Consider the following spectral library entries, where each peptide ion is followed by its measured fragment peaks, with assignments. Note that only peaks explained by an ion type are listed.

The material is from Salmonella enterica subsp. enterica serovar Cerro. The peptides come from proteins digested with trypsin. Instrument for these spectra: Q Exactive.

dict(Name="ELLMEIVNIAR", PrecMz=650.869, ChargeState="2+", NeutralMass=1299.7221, data={
    215.14: (100, "a2"),
    814.48: (85, "y7"),
    243.13: (84, "b2"),
    945.52: (73, "y8"),
    685.44: (60, "y6"),
    572.35: (50, "y5"),
    1058.60: (29, "y9"),
    175.12: (29, "y1"),
    338.21: (27, "b3-18"),
    261.09: (25, "internal ME"),
    217.14: (22, "internal LM-28"),
    473.28: (21, "y4"),
    356.22: (21, "b3"),
    104.05: (20, "imm(M)"),
    374.17: (17, "internal LME"),
    225.12: (17, "b2-18"),
    246.16: (14, "y2"),
    245.13: (12, "internal LM"),
    102.06: (11, "a1"),
    199.18: (9, "internal LL-28"),
    227.18: (8, "internal LL"),
    456.25: (7, "y4-17"),
    228.13: (7, "internal NI"),
    359.24: (6, "y3")
})
Conf.: secure